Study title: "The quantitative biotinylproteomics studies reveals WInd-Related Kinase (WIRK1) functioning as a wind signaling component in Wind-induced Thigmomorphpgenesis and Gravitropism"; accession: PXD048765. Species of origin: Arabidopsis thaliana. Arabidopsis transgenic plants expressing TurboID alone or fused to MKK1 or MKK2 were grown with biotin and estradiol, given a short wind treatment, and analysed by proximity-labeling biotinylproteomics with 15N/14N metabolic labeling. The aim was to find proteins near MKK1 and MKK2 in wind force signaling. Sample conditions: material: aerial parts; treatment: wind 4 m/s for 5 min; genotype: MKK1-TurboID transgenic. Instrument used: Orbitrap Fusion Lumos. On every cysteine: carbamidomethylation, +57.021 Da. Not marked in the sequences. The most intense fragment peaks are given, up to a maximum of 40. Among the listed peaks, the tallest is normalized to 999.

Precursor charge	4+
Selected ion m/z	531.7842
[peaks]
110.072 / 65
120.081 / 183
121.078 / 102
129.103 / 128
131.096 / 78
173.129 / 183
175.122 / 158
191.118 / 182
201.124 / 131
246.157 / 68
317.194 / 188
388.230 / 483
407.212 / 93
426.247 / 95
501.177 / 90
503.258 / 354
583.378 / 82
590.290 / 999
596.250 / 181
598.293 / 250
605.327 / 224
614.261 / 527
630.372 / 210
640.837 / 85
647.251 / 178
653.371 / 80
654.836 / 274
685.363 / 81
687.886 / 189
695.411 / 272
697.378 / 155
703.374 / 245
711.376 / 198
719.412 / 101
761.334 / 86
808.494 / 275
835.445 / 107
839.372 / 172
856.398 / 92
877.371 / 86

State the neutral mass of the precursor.
That works out to 2123.108 Da: (m/z − 1.00728) × 4.

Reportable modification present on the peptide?
Yes, the peptide is modified: oxidation on M2.

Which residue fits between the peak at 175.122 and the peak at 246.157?
For a gap of 71.035, the match is alanine (A), with residue mass 71.037.

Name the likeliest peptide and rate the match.
HM(+15.99)DTLPQKLDLLLSDAAAR (prob. 99%)

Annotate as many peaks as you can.
175.122  y1
246.157  y2
317.194  y3
388.230  y4
503.258  y5
590.290  y6
703.374  y7
501.177  b4
614.261  b5
839.372  b7
598.293  b10^2
654.836  b11^2
711.376  b12^2
685.363  y7-H2O
596.250  b5-H2O
173.129  int LS-CO
201.124  int LS
695.411  int PQKLDL
110.072  imm H

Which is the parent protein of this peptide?
Adenylosuccinate synthetase, chloroplastic (PURA, Q96529), residues 219 to 237.

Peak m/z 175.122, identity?
The ion at m/z 175.122 is y1, corresponding to the last residue (R), charge 1+.